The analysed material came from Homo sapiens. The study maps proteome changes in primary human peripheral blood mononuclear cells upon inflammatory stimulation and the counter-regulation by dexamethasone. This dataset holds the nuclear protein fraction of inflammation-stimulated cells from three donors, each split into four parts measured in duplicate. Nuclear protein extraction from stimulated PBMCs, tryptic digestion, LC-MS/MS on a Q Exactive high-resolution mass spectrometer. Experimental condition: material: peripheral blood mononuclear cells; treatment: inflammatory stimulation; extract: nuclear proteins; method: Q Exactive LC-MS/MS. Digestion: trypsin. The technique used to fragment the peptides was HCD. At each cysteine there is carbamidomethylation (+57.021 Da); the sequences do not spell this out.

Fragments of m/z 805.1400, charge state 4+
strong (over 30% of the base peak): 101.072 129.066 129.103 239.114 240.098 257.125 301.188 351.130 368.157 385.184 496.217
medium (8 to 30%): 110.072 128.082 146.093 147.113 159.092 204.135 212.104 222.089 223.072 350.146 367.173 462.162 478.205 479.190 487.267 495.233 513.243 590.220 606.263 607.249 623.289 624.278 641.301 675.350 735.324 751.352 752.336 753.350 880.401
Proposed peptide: QQQQQQQQQQQQQQQQQQHVTSWPGK as its M+1 isotope
Reliability: highly likely
PTMs: none; Formula: C132H206N48O47; Share of listed intensity explained: 75%; Bonds covered: 9 of 25; Source protein: Vascular endothelial zinc finger 1 (VEZF1, Q14119); Residues: 337-362; Taxon: Homo sapiens; Observed mass: 3216.531 Da (M+1 peak); Residues whose order the peaks leave open: Q6-V20, T21-S22
Fragment annotation: y1+ 147.113; y2+ 204.135; y3+ 301.188; y4+ 487.267; y6+ 675.350; b2+ 257.125; b3+ 385.184; b4+ 513.243; b5+ 641.301; y1-H2O+ 129.103; b2-H2O+ 239.114; b2-NH3+ 240.098; b3-H2O+ 367.173; b3-NH3+ 368.157; b4-H2O+ 495.233; b4-NH3+ 496.217; b5-H2O+ 623.289; b5-NH3+ 624.278; b6-H2O+ 751.352; b6-NH3+ 752.336; a1+ 101.072; H immonium 110.072; W immonium 159.092